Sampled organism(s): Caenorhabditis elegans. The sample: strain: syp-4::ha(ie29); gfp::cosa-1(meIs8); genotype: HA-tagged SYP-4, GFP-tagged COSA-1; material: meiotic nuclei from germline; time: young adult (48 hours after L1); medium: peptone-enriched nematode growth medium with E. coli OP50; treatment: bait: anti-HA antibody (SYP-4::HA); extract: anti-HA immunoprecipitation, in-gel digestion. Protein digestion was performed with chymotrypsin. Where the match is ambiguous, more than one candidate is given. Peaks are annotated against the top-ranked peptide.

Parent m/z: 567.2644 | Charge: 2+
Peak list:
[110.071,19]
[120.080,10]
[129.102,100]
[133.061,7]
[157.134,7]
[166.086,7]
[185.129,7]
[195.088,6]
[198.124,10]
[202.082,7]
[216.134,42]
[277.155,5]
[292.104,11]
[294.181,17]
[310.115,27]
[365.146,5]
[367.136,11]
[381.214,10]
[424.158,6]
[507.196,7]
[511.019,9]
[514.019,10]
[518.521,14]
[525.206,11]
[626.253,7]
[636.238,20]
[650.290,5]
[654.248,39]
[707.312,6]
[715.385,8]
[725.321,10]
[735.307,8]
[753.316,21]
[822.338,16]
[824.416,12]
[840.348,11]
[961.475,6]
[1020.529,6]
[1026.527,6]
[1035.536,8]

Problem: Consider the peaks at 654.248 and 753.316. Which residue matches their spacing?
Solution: A gap of 99.068 fits valine (V), residue mass 99.068.

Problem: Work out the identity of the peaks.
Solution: 110.071 immonium H | 120.080 immonium F | 166.086 y(1) | 195.088 internal GH | 198.124 internal SK-H2O | 216.134 internal SK | 277.155 y(2)-NH3 | 292.104 b(3)-H2O | 294.181 y(2) | 310.115 b(3) | 367.136 b(4) | 381.214 y(3) | 424.158 b(5) | 507.196 b(6)-H2O | 525.206 b(6) | 626.253 a(7) | 636.238 b(7)-H2O | 654.248 b(7) | 725.321 a(8) | 735.307 b(8)-H2O | 753.316 b(8) | 822.338 b(9)-H2O | 824.416 y(8) | 840.348 b(9) | 961.475 y(9)

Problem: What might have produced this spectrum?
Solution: DGHGGTEVSKF (prob. 0.99)

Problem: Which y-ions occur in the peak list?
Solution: y1, y2, y3, y8 and y9.